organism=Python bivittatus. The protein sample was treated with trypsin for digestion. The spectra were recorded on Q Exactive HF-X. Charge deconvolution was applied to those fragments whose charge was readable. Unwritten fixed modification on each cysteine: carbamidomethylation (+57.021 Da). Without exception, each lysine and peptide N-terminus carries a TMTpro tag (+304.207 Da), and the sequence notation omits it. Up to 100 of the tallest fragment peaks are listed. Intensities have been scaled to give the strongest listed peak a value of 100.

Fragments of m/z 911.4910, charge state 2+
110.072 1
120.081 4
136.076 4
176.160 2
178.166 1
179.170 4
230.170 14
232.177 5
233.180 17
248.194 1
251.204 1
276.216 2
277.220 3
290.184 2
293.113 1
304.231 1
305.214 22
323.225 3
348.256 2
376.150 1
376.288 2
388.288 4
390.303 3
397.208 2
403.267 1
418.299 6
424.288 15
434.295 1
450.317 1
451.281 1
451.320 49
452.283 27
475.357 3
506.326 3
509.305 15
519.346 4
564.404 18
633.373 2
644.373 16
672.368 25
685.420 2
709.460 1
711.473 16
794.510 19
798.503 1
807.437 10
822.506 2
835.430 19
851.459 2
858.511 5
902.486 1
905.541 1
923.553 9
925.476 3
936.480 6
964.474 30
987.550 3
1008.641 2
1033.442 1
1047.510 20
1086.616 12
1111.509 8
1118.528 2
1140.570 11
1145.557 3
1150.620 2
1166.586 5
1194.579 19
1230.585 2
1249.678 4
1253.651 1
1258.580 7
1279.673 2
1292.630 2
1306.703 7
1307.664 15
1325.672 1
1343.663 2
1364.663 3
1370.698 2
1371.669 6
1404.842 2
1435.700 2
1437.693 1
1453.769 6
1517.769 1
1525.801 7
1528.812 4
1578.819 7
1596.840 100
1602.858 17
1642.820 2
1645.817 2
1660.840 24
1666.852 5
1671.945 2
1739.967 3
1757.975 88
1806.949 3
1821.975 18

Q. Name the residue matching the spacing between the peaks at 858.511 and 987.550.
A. Measured gap 129.039 versus residue mass 129.043: a match to glutamate (E).

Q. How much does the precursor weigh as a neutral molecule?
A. The expression (m/z − 1.00728) × 2 evaluates to 1820.967 Da.

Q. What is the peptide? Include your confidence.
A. FGYYEM[Oxidation]FIK
Match confidence: very high, 99%
Could also be: none

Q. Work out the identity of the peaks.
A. imm. F at 120.081; imm. Y at 136.076; whole tag at 305.214; a1 at 424.288; y1-NH3 at 434.295; y1 at 451.320; b1 at 452.283; b2 at 509.305; y2 at 564.404; a3 at 644.373; b3 at 672.368; y3 at 711.473; y4-CH4SO at 794.510; a4 at 807.437; b4 at 835.430; y4 at 858.511; p-H2O²⁺ at 902.486; y5-CH4SO at 923.553; a5 at 936.480; b5 at 964.474; y5 at 987.550; b6-CH4SO at 1047.510; y6-CH4SO at 1086.616; b6 at 1111.509; y6 at 1150.620; b7-CH4SO at 1194.579; a7 at 1230.585; y7-CH4SO at 1249.678; b7 at 1258.580; y8-CH4SO at 1306.703; b8-CH4SO at 1307.664; a8 at 1343.663; y8 at 1370.698; b8 at 1371.669; p at 1821.975